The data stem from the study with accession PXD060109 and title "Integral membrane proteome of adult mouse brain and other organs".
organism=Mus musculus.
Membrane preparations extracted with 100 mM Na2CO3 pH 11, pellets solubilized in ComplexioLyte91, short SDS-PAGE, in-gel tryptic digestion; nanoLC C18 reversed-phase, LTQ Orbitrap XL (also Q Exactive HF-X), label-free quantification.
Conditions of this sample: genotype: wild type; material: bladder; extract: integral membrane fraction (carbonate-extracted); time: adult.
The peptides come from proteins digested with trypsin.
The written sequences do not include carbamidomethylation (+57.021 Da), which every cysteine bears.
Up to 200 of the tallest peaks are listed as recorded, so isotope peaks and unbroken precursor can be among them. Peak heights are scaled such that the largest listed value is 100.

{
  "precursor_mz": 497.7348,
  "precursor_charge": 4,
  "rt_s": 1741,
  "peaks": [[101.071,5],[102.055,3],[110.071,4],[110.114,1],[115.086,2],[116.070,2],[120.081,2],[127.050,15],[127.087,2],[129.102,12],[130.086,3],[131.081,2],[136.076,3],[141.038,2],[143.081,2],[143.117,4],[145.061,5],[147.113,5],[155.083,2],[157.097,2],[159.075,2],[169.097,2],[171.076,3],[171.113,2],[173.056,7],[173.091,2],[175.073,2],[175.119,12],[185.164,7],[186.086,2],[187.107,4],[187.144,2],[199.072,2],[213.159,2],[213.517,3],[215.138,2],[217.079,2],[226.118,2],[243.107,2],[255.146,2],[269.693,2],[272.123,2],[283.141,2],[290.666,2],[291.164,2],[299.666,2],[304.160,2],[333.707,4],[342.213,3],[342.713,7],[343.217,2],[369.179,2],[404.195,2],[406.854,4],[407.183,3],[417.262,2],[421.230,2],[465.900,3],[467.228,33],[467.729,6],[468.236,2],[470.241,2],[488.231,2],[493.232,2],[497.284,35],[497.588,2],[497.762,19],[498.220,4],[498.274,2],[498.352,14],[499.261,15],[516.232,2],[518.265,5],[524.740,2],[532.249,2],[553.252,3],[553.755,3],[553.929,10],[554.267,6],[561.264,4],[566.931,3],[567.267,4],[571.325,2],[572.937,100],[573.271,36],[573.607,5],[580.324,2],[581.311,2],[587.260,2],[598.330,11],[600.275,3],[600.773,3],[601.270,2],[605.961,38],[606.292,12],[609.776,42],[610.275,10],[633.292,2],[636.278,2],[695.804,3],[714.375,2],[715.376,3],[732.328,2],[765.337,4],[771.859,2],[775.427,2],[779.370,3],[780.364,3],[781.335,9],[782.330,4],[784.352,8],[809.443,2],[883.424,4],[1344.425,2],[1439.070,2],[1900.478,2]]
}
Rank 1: GDVGIRGDP[+15.9949]GDSGRDSQQR
Match confidence: fairly confident, 90%
Other contenders: none
Mods: oxidation on P9
Molecular formula: C76H126N30O33
Cleavages seen: 12 of 18
Source protein: Collagen alpha-3(VI) chain (Col6a3, E9PWQ3)
Protein's organism: Mus musculus
Order not fixed by the main ion series: G1-D2, G7-D8, S12-R14, S16-Q18
Assignments:
101.071: imm Q
129.102: VG-CO internal
143.081: P[+15.9949]G-CO internal
143.117: GI-CO internal
145.061: a2
157.097: VG internal
171.076: P[+15.9949]G internal
171.113: GI internal
173.056: b2
175.119: y1
272.123: b3
290.666: b6-H2O 2+
299.666: b6 2+
406.854: y11 3+
467.228: y8 2+
467.729: y8 2+ iso1
493.232: precursor-H2O 4+
516.232: y14 3+
518.265: y4
524.740: y9 2+
553.252: y10 2+
553.755: y10 2+ iso1
553.929: y15 3+
554.267: y15 3+ iso1
572.937: y16 3+
573.271: y16 3+ iso1
573.607: y16 3+ iso2
580.324: b6-H2O
598.330: b6
605.961: y17 3+
606.292: y17 3+ iso1
609.776: y11 2+
610.275: y11 2+ iso1
633.292: y5
695.804: y13 2+
765.337: y14-NH3 2+
883.424: b9